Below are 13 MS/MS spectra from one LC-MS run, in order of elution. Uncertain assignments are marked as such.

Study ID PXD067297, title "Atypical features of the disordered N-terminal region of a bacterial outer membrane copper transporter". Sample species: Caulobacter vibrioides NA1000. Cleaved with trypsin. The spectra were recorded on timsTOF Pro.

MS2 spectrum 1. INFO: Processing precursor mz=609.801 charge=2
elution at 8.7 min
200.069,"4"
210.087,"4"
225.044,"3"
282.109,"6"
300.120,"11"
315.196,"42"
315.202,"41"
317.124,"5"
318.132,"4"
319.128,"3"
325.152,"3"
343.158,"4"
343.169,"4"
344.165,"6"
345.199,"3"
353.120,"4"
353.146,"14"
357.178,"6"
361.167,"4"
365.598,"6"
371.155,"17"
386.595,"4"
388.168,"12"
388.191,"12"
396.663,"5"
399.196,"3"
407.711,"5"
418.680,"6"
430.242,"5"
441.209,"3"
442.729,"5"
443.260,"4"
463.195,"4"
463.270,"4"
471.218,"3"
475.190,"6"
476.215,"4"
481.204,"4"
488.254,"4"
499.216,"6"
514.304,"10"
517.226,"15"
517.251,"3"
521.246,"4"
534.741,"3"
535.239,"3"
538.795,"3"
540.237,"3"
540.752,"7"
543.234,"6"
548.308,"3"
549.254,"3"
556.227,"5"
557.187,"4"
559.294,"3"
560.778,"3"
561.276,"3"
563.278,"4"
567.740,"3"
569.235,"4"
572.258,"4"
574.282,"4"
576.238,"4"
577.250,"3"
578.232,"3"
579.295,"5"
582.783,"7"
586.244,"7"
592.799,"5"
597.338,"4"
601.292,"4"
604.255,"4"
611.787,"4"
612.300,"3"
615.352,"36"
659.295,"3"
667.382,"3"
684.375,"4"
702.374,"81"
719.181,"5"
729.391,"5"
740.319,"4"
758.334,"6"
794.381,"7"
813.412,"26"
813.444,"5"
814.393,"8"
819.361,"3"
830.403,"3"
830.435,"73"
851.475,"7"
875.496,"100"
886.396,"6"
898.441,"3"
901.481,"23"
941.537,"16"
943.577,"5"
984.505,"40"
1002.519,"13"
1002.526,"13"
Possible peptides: no confident match
Precursor neutral mass: 1217.587 Da

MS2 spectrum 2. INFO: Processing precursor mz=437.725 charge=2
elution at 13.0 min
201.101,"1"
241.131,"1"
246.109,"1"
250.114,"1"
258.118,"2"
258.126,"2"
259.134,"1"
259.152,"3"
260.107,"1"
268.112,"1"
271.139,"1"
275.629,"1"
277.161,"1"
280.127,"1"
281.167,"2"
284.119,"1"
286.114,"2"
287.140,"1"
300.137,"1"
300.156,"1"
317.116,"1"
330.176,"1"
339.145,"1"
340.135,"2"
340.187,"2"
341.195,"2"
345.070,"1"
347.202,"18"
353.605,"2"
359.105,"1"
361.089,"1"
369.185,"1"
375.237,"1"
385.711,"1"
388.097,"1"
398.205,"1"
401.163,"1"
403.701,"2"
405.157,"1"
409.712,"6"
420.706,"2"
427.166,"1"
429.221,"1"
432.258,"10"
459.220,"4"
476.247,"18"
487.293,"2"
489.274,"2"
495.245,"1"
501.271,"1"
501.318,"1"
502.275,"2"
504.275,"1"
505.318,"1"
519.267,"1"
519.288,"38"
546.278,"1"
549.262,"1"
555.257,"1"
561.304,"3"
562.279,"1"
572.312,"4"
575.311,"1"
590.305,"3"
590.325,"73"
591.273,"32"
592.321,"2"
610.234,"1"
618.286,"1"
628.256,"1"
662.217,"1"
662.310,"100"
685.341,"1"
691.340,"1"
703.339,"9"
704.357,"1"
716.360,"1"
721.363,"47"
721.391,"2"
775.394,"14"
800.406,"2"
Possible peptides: no confident match
Precursor neutral mass: 873.435 Da

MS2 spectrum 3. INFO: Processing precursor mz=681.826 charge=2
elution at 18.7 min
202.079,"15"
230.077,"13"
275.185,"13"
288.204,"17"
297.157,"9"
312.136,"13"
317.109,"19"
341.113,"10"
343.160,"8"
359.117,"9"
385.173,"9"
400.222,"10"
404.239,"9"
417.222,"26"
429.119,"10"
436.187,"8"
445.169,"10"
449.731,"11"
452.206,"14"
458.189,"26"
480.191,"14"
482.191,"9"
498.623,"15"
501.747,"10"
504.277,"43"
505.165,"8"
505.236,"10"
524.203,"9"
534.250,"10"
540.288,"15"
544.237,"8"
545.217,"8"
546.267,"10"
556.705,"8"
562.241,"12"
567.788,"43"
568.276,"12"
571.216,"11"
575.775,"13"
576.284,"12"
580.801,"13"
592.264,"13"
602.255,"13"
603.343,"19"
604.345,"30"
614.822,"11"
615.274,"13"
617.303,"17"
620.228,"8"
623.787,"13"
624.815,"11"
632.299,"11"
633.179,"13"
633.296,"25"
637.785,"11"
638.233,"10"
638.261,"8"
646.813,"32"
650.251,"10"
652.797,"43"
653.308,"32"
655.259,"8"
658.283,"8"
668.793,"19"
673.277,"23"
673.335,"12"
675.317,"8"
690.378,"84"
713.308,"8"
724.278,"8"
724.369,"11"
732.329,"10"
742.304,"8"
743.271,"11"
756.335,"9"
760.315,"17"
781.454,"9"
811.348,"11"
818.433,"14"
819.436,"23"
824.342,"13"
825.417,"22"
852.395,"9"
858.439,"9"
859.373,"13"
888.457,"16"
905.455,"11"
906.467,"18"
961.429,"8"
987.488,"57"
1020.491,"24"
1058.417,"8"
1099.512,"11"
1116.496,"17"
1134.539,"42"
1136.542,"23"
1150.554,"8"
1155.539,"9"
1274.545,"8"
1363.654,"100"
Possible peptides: no confident match
Precursor neutral mass: 1361.637 Da

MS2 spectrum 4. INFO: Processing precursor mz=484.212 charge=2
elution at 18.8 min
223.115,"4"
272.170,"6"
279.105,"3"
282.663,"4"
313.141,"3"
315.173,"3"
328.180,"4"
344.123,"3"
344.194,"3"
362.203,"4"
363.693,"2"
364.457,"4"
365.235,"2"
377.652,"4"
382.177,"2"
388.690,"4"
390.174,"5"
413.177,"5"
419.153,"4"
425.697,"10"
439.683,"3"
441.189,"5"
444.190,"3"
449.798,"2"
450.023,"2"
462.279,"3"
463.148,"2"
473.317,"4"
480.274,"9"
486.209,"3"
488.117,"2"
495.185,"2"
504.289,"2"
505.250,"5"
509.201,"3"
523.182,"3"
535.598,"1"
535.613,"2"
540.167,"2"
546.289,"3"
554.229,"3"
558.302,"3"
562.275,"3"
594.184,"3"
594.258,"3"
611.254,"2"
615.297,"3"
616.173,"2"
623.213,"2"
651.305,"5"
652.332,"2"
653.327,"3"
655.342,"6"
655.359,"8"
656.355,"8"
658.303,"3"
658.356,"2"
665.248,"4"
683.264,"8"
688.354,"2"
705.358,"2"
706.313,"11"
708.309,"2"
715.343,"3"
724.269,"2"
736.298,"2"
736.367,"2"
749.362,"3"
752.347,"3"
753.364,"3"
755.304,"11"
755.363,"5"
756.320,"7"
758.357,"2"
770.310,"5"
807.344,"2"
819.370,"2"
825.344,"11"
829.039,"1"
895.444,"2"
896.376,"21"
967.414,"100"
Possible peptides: unidentified
Precursor neutral mass: 966.409 Da

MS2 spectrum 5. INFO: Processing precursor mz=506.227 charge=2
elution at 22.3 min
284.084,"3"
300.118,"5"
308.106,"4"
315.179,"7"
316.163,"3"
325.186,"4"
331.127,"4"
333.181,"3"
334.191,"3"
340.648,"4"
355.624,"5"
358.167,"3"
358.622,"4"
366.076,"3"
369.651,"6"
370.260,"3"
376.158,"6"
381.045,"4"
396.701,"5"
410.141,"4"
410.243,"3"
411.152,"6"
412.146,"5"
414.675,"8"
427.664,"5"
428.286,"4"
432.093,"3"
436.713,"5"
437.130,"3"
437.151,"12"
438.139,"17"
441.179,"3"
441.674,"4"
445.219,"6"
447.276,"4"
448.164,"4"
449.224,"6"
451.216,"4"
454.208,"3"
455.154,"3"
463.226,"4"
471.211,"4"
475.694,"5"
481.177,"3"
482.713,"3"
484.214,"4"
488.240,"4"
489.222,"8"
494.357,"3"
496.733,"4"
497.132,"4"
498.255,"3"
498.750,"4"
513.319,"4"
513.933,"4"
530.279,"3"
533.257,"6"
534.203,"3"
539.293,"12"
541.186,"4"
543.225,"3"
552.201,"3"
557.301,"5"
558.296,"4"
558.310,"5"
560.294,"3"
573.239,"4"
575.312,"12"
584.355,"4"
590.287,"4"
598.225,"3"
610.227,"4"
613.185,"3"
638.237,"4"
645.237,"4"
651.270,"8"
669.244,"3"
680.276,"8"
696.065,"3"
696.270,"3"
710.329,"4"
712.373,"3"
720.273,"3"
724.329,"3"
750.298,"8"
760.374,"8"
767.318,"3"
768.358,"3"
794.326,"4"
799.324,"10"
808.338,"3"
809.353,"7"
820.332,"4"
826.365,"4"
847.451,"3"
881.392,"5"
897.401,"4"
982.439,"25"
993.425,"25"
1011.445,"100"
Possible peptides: no confident match
Precursor neutral mass: 1010.439 Da

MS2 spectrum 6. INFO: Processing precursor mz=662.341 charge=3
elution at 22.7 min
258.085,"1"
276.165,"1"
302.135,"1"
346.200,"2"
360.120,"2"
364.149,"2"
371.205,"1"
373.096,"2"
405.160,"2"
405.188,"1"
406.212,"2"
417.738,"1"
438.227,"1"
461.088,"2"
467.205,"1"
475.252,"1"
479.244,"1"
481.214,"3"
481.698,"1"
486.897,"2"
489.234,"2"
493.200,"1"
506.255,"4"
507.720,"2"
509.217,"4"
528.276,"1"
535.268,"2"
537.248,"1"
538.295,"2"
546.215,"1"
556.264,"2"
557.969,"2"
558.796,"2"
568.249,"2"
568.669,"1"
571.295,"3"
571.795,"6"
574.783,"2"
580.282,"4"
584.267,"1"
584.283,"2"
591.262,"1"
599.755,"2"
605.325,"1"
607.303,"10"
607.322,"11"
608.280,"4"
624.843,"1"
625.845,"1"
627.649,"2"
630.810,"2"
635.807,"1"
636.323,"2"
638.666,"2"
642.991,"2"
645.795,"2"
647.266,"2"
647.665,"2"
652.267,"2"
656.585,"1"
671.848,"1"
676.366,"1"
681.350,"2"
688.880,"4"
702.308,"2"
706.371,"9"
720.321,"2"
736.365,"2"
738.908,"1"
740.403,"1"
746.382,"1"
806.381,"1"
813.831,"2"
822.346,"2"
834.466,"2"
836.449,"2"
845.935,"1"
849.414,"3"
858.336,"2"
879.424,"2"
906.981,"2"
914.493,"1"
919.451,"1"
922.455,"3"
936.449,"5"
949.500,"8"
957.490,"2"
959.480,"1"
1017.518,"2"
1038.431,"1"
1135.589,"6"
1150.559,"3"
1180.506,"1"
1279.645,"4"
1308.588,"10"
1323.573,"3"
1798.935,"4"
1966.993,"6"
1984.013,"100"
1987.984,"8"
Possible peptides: no confident match
Precursor neutral mass: 1984.001 Da
Part of the spectrum fits: ANEGHVQISVDKVTTETR (3+), giving 276.165 is y2 | 506.255 is y4 | 607.303 is y5 | 608.280 is b6 | 706.371 is y6 | 834.466 is y7 | 936.449 is b9 | 949.500 is y8 | 1135.589 is y10 | 1798.935 is y16

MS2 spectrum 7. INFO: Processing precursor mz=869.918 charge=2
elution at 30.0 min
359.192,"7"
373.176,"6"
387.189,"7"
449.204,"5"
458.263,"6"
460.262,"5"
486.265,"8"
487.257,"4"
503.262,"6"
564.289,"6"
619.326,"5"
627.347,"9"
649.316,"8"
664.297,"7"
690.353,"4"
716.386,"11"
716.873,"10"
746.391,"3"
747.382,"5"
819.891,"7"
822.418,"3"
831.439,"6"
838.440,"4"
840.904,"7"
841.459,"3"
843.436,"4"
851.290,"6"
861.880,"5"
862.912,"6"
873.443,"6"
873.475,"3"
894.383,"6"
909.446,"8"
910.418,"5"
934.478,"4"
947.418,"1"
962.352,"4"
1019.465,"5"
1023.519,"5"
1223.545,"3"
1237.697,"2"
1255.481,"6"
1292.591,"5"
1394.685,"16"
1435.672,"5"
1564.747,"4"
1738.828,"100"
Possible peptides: no peptide assigned
Precursor neutral mass: 1737.821 Da

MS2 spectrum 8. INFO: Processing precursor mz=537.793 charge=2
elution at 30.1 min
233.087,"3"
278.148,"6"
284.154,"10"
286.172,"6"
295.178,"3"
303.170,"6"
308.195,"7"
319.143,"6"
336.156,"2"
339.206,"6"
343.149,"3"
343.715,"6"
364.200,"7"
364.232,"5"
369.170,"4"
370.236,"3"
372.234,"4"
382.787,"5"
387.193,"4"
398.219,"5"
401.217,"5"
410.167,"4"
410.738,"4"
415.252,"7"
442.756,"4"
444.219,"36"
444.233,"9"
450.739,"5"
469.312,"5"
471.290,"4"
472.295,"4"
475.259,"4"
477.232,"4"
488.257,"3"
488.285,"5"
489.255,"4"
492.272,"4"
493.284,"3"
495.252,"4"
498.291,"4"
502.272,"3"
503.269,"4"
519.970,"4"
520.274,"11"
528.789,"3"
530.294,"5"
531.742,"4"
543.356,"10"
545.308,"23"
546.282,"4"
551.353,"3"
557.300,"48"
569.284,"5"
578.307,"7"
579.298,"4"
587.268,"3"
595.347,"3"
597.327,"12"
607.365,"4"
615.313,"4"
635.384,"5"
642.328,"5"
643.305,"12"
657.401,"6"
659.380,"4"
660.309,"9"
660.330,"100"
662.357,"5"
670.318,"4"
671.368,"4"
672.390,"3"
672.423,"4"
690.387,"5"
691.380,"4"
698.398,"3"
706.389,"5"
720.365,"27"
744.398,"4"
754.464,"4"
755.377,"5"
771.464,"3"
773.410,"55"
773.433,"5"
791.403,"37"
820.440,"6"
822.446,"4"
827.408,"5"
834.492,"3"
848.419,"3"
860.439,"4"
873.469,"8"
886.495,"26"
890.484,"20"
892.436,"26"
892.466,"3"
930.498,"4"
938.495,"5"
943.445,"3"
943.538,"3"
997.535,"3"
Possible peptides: no peptide assigned
Precursor neutral mass: 1073.571 Da
Part of the spectrum fits: ALTAYLGPDR (2+), giving 444.219 is y4 | 520.274 is b5 | 557.300 is y5 | 690.387 is b7 | 720.365 is y6 | 791.403 is y7

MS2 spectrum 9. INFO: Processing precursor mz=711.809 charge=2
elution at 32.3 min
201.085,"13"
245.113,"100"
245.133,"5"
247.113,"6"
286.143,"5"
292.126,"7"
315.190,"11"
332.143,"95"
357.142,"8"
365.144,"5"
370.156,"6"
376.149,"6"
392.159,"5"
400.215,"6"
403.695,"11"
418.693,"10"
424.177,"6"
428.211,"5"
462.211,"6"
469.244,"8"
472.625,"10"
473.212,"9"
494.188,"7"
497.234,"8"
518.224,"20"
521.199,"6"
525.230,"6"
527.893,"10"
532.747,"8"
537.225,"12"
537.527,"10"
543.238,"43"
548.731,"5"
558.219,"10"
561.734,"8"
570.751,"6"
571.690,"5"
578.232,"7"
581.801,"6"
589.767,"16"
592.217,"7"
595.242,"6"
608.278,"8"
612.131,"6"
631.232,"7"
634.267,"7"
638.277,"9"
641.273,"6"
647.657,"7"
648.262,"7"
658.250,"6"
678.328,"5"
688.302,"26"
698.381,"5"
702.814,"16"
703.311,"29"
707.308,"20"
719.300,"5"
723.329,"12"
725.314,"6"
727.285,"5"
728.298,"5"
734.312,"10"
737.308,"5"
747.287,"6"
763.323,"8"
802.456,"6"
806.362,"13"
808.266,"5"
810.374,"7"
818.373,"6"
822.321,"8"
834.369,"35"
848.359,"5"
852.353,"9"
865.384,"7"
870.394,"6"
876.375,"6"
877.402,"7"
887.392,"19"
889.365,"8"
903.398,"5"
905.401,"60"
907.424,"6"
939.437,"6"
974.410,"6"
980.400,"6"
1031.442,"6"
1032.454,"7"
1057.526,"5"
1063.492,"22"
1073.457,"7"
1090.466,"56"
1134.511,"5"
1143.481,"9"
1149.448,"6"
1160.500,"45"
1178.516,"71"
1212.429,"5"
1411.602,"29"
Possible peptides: unassigned
Precursor neutral mass: 1421.603 Da

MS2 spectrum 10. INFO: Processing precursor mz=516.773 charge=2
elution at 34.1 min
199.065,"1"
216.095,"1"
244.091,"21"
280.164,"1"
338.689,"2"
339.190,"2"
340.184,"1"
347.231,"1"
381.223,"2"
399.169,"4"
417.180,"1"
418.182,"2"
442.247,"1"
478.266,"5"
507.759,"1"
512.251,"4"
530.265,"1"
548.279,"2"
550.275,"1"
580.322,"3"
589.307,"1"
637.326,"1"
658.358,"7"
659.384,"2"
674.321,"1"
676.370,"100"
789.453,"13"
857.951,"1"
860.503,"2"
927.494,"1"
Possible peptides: no peptide assigned
Precursor neutral mass: 1031.531 Da

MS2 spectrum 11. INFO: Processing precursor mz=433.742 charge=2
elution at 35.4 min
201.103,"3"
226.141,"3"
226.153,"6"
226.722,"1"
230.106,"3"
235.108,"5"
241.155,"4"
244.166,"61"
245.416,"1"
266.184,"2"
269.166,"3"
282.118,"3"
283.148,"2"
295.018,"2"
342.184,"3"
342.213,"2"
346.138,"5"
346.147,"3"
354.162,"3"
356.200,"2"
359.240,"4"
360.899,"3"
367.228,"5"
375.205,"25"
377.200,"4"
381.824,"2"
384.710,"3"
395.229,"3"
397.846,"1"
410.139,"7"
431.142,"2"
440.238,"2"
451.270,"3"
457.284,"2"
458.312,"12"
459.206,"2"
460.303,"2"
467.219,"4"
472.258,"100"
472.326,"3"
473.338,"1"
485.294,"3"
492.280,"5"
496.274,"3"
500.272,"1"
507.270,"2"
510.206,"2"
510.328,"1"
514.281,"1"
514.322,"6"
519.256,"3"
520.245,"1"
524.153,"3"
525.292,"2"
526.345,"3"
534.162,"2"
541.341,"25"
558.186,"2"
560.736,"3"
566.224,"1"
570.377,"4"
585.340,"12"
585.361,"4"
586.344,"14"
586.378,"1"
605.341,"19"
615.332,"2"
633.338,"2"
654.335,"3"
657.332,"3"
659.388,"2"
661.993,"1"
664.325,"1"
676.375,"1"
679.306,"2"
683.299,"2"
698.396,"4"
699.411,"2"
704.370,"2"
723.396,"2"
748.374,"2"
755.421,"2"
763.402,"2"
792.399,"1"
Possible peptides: unassigned
Precursor neutral mass: 865.469 Da

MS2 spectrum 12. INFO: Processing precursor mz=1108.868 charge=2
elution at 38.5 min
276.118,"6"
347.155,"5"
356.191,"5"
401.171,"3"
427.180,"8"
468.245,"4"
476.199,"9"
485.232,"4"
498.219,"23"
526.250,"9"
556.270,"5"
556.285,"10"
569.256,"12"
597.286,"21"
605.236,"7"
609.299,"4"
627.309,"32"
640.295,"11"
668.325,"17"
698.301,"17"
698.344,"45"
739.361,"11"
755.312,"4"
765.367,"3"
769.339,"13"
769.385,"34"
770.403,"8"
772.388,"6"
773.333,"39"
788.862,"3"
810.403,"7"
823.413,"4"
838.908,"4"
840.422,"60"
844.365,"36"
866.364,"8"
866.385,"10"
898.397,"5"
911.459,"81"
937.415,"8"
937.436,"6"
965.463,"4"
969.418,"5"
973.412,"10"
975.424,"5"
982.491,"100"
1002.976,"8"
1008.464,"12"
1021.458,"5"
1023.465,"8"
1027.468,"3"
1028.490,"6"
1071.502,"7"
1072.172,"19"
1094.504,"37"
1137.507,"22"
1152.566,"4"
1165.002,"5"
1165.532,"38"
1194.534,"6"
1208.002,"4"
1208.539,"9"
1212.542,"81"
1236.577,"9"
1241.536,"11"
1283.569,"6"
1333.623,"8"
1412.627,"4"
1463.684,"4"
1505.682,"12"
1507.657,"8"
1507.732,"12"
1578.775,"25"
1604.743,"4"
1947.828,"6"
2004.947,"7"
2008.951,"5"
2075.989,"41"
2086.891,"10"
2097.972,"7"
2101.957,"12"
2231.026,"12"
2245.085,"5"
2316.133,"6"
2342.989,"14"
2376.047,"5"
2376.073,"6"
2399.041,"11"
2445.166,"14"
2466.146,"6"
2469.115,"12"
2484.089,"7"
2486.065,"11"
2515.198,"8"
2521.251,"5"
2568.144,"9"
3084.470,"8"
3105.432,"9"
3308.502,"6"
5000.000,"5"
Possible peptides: no peptide assigned
Precursor neutral mass: 2215.721 Da

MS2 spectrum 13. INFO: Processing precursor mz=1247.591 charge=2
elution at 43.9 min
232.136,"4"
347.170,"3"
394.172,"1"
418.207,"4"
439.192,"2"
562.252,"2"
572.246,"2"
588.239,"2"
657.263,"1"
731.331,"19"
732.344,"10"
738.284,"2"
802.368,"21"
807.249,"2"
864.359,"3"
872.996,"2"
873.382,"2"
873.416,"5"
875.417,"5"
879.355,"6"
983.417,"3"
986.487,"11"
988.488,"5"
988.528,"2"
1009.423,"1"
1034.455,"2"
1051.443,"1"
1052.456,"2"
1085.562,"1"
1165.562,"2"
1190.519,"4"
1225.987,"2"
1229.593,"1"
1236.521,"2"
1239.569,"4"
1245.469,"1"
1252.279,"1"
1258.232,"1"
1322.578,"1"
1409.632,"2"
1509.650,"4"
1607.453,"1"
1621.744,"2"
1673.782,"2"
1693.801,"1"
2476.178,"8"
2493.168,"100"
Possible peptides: unidentified
Precursor neutral mass: 2493.167 Da
Part of the spectrum fits: AASSASSMWTANAATVLAAPDTADGR (2+), giving 347.170 is y3 | 418.207 is y4 | 731.331 is y7 | 802.368 is y8 | 986.487 is y10 | 1085.562 is y11